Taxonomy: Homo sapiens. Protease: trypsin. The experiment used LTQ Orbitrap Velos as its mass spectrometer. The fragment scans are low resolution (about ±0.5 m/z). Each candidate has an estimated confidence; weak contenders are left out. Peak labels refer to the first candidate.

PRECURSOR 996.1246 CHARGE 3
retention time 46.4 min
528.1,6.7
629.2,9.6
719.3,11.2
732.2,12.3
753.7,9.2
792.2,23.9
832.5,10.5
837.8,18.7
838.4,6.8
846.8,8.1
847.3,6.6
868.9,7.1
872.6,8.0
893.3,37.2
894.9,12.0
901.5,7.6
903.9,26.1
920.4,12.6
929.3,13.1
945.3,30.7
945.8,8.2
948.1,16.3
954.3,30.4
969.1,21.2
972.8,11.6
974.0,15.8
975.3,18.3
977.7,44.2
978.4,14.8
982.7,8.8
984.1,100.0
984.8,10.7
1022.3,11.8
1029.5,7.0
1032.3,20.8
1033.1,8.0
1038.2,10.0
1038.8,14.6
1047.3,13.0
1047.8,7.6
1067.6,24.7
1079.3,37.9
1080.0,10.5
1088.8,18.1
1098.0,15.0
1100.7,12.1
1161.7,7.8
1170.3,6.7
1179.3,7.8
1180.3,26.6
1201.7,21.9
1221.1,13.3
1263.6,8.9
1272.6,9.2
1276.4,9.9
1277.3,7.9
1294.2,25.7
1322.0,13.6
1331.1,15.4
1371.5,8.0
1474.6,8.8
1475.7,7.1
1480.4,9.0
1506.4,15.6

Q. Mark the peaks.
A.
* 528.1 = y5
* 629.2 = y6
* 719.3 = b6
* 753.7 = b13^2
* 792.2 = y7
* 837.8 = b14-H2O^2
* 846.8 = b14^2
* 868.9 = y23^3
* 893.3 = y8
* 894.9 = b15-H2O^2
* 903.9 = b15^2
* 945.3 = b16-H2O^2
* 954.3 = b16^2
* 974.0 = b17-H2O^2
* 977.7 = y17^2
* 982.7 = b17^2
* 1022.3 = y9
* 1032.3 = b9
* 1047.3 = b18^2
* 1079.3 = y10
* 1088.8 = b19-H2O^2
* 1098.0 = b19^2
* 1170.3 = b20-H2O^2
* 1179.3 = b20^2
* 1180.3 = y11
* 1221.1 = b21-H2O^2
* 1276.4 = y12-H2O
* 1294.2 = y12
* 1322.0 = b23-H2O^2
* 1331.1 = b23^2
* 1371.5 = b24-H2O^2
* 1480.4 = y13
* 1506.4 = b13

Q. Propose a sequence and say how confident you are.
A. YFAHSILTVSEEEWNTGETYTCVVAH
Assignment confidence: 99%
Other contenders: none

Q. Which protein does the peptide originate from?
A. Immunoglobulin heavy constant mu (IGHM, P01871), residues 392 to 417.

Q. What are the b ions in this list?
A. b6, b9, b13, b14, b15, b16, b17, b18, b19, b20 and b23.

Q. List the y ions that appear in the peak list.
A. y5, y6, y7, y8, y9, y10, y11, y12, y13, y17 and y23.